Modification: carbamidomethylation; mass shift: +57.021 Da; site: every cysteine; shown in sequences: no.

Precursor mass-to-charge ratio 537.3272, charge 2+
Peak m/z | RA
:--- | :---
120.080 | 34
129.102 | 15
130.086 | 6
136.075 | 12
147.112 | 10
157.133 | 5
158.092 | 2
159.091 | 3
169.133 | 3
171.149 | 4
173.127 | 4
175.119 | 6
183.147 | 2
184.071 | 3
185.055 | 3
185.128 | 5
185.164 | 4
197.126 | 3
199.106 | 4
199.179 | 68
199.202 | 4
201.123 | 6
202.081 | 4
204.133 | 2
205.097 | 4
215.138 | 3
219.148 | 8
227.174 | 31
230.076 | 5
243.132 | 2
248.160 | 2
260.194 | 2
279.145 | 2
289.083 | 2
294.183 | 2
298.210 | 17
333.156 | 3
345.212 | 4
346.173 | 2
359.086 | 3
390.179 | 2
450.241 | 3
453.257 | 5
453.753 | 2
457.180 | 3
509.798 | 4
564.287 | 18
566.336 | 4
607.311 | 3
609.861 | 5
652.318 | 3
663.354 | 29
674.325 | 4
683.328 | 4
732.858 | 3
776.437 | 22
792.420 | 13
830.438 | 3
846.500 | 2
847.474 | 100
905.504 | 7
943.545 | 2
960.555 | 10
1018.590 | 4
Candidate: IIALVNQFR [99%]
Mods: none
Elemental formula: C50H84N14O12
Calculated monoisotopic mass: 1072.6393 Da
Precursor mass error: +0.5 ppm
Bonds covered: 7 of 8
Species: Caenorhabditis elegans
Observed mass: 1072.640 Da
Residues whose order the peaks leave open: Q7-F8
Annotation:
- y1+, 175.119
- y3+, 450.241
- y4+, 564.287
- y5+, 663.354
- y6+, 776.437
- y7+, 847.474
- y8+, 960.555
- b2+, 227.174
- b3+, 298.210
- y1-NH3+, 158.092
- y7-NH3+, 830.438
- a2+, 199.179
- internal IA-CO, 157.133
- internal IA, 185.128
- immonium F, 120.080

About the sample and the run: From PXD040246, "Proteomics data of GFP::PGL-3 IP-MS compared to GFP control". The biological material was derived from Caenorhabditis elegans. Sample details: material: embryos; treatment: heat stress (26 °C); extract: GFP-Trap immunoprecipitation. Digestion protease: trypsin. The instrument was Orbitrap Exploris 480, and the fragmentation method was HCD.